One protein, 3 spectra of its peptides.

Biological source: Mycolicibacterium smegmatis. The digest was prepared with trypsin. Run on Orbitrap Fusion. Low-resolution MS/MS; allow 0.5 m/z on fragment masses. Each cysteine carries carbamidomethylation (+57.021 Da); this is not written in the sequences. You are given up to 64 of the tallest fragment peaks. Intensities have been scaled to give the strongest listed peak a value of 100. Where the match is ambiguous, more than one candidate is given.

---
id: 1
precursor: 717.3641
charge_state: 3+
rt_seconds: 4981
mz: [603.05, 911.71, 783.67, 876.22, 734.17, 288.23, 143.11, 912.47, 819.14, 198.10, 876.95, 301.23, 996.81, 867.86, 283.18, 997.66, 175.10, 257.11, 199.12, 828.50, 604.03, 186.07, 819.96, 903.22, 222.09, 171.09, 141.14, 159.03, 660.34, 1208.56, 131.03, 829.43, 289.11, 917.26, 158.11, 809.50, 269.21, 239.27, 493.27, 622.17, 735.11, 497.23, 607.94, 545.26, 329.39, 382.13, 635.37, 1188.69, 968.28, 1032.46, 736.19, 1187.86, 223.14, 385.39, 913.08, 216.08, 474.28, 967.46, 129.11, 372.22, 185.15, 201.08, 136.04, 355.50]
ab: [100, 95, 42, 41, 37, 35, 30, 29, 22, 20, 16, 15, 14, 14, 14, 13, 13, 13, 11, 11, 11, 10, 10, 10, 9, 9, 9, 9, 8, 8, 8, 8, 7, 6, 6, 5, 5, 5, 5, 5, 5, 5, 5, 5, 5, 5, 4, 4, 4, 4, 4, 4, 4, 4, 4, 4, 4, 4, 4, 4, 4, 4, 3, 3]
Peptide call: GTGIANAVFDGYRPWAGEIR
ID confidence: confident
Ion assignments:
a2 131.03
immonium Y 136.04
b2-H2O 141.14
y1-NH3 158.11
y1 175.10
b3-H2O 198.10
b3 216.08
y2 288.23
a4 301.23
b4 329.39
a5 372.22
b5-H2O 382.13
y4 474.28
b6-NH3 497.23
y5 545.26
y10++ 603.05
y11++ 660.34
y12++ 734.17
y13++ 783.67
y14++ 819.14
y7 828.50
y7 iso1 829.43
b17++ 867.86
y15++ 876.22
y16++ 911.71
y17++ 968.28
y18++ 996.81

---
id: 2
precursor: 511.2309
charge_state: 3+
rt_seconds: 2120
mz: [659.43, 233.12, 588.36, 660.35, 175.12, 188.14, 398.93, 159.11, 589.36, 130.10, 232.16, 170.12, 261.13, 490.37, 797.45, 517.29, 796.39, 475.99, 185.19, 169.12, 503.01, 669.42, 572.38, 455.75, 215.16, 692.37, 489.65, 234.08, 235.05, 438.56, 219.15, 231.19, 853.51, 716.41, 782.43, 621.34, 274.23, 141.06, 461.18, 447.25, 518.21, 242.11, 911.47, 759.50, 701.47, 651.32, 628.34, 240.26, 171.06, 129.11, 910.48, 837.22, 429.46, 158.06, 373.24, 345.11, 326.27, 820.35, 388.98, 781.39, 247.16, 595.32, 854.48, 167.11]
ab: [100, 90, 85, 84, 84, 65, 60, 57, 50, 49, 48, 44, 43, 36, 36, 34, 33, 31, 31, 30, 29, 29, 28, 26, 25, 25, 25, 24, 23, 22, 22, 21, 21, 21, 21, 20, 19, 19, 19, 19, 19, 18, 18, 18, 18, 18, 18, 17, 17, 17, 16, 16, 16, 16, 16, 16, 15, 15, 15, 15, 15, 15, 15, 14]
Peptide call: MEEMTNHAAGWVR
ID confidence: confident
Ion assignments:
y1-NH3 158.06
immonium W 159.11
y1 175.12
a2 233.12
b2 261.13
y2 274.23
y7++ 398.93
y8++ 455.75
y4 517.29
y5 588.36
y6 659.43
y7 796.39
y8 910.48

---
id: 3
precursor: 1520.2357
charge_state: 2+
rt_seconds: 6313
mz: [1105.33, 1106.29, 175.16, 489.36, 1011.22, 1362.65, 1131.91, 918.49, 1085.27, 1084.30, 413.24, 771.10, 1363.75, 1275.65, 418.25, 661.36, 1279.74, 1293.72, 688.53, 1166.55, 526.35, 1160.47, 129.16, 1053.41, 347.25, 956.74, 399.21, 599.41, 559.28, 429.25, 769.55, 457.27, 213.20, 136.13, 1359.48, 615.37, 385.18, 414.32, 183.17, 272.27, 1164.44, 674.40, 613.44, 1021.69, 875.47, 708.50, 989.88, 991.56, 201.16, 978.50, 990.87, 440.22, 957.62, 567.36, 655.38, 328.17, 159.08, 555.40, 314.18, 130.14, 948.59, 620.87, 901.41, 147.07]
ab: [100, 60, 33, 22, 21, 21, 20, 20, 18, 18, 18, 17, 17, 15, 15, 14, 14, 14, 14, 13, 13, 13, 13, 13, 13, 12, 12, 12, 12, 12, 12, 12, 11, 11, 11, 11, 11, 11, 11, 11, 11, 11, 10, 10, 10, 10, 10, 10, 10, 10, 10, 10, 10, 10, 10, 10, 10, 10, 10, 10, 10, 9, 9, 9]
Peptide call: IAEVVSDSHDLLLDVASDLDEDAQAAAEK
ID confidence: confident
Ion assignments:
y1-H2O 129.16
y1 147.07
b3 314.18
y3 347.25
b4 413.24
y4 418.25
y5 489.36
b6 599.41
y7 688.53
b10 1053.41
y11 1160.47
b11 1166.55
y12 1275.65
b12 1279.74
y13 1362.65
y13 iso1 1363.75

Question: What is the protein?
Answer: Large ribosomal subunit assembly factor BipA (typA, I7G6X1).

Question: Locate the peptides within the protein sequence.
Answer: IAEVVSDSHDLLLDVASDLDEDAQAAAEK (145-173), MEEMTNHAAGWVR (452-464), GTGIANAVFDGYRPWAGEIR (487-506).

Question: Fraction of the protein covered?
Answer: Of 633 residues, they cover 62 (10%).